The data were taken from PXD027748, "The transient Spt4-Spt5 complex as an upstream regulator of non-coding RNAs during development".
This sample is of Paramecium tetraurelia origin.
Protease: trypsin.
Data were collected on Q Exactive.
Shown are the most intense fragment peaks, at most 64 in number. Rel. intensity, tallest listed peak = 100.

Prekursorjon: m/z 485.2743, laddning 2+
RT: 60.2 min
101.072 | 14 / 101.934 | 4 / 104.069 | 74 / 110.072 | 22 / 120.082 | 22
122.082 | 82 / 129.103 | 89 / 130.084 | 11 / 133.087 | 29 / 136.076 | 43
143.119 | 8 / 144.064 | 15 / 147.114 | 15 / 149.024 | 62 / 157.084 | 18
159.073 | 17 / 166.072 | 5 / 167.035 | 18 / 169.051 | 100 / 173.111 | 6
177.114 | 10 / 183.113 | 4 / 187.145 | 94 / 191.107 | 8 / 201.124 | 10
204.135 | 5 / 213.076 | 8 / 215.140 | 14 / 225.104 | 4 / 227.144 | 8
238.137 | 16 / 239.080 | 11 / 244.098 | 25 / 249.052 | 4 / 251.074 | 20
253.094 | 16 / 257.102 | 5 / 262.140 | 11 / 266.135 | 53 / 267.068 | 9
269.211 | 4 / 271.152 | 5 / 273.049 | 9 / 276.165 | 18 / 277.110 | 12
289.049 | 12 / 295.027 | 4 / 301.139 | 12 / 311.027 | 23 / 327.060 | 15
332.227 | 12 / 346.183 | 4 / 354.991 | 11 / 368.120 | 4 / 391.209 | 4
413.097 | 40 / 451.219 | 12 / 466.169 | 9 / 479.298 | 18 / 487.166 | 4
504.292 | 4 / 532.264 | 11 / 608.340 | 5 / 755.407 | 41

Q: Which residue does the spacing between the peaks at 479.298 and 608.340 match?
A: The peaks are 129.042 apart, matching glutamate (E) with residue mass 129.043.

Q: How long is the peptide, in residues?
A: Number of residues: 8.

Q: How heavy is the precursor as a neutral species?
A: (m/z − 1.00728) × 2 = 968.534 Da.

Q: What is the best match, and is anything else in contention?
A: TIFEFKGK
Confidence: 0.99

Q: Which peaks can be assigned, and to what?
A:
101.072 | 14 ? / 101.934 | 4 ? / 104.069 | 74 ? / 110.072 | 22 ? / 120.082 | 22 Imm-F
122.082 | 82 ? / 129.103 | 89 y1-H2O / 130.084 | 11 y1-NH3 / 133.087 | 29 ? / 136.076 | 43 ?
143.119 | 8 ? / 144.064 | 15 ? / 147.114 | 15 y1 / 149.024 | 62 ? / 157.084 | 18 ?
159.073 | 17 ? / 166.072 | 5 ? / 167.035 | 18 ? / 169.051 | 100 ? / 173.111 | 6 ?
177.114 | 10 ? / 183.113 | 4 ? / 187.145 | 94 a2 / 191.107 | 8 ? / 201.124 | 10 ?
204.135 | 5 y2 / 213.076 | 8 ? / 215.140 | 14 b2 / 225.104 | 4 ? / 227.144 | 8 ?
238.137 | 16 ? / 239.080 | 11 ? / 244.098 | 25 ? / 249.052 | 4 ? / 251.074 | 20 ?
253.094 | 16 ? / 257.102 | 5 ? / 262.140 | 11 ? / 266.135 | 53 ? / 267.068 | 9 ?
269.211 | 4 ? / 271.152 | 5 ? / 273.049 | 9 ? / 276.165 | 18 ? / 277.110 | 12 ?
289.049 | 12 ? / 295.027 | 4 ? / 301.139 | 12 ? / 311.027 | 23 ? / 327.060 | 15 ?
332.227 | 12 y3 / 346.183 | 4 ? / 354.991 | 11 ? / 368.120 | 4 ? / 391.209 | 4 ?
413.097 | 40 ? / 451.219 | 12 ? / 466.169 | 9 ? / 479.298 | 18 y4 / 487.166 | 4 ?
504.292 | 4 ? / 532.264 | 11 ? / 608.340 | 5 y5 / 755.407 | 41 y6

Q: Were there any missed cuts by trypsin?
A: 1: after K6.